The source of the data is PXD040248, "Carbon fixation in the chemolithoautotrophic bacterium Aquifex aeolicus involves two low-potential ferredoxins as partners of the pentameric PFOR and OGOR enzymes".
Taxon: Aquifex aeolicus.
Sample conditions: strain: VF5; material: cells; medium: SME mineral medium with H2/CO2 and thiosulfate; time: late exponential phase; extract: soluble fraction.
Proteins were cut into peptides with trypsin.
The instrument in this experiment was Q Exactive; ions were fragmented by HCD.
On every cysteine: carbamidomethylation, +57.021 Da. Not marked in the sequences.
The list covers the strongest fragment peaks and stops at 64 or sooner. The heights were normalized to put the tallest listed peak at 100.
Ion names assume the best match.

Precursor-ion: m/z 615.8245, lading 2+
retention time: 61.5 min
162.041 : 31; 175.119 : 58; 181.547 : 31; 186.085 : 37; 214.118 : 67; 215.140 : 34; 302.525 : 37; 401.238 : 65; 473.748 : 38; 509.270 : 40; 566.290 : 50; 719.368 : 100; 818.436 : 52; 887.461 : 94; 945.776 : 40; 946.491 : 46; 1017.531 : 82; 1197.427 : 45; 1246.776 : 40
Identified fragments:
- y1, 175.119
- b2, 214.118
- y8²⁺, 473.748
- y9²⁺, 509.270
- y10²⁺, 566.290
- y5, 719.368
- y6, 818.436
- y8, 946.491
- y9, 1017.531
Assignment: VNAGAVHMYIR
How sure: almost certain
Modified residues: none | Precursor error: +0.4 ppm | Explained intensity: 54% | Bond coverage: 6 of 10 | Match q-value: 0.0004 | Protein match: 3-dehydroquinate synthase homolog (aq_1922, O67751) | Protein's organism: Aquifex aeolicus | Observed mass: 1229.634 Da